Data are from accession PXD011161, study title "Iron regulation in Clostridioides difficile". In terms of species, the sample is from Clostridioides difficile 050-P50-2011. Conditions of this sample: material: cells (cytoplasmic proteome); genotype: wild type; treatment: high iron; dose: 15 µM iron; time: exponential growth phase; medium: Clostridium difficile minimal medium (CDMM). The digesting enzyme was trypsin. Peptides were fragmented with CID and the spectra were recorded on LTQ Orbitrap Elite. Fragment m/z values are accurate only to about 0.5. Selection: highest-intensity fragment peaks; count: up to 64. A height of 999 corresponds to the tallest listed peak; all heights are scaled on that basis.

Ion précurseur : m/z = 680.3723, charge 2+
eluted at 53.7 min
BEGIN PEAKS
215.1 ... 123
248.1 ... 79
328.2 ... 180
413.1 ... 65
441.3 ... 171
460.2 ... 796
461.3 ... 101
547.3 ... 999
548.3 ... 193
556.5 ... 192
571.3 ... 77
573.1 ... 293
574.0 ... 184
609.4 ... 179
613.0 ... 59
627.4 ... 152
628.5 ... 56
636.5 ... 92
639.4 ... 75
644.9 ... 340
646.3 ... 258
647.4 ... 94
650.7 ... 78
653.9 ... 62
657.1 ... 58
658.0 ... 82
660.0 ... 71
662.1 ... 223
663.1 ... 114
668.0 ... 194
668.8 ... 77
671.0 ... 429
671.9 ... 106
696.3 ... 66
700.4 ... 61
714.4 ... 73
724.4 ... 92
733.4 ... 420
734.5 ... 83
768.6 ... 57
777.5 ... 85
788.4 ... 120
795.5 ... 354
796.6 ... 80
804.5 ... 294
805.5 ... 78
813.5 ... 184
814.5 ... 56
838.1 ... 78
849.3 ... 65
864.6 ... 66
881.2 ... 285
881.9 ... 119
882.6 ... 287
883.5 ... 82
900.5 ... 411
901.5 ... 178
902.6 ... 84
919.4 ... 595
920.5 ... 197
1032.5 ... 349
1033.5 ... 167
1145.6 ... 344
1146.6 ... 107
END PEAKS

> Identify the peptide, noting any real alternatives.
{"TLLLDASVSPDTK": 0.99}

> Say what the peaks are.
y5 547.3, y4 460.2, y9 919.4, precursor-H2O²⁺ 671.0, y7 733.4, b9 900.5, b8-H2O 795.5, y10 1032.5, y11 1145.6, y8 804.5, b9-H2O 882.6, y6 646.3, y9 isotope 920.5, y5 isotope 548.3, b5 556.5, b8 813.5, b3 328.2, b6-H2O 609.4, b9 isotope 901.5, b4 441.3, y10 isotope 1033.5, b6 627.4, b2 215.1, y11 isotope 1146.6, y4 isotope 461.3, y6 isotope 647.4, y7 isotope 734.5, b9-H2O isotope 883.5, b8-H2O isotope 796.6, y2 248.1, y8 isotope 805.5, b7 714.4, b7-H2O 696.3, b8 isotope 814.5

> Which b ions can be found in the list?
b2, b3, b4, b5, b6, b7, b8 and b9.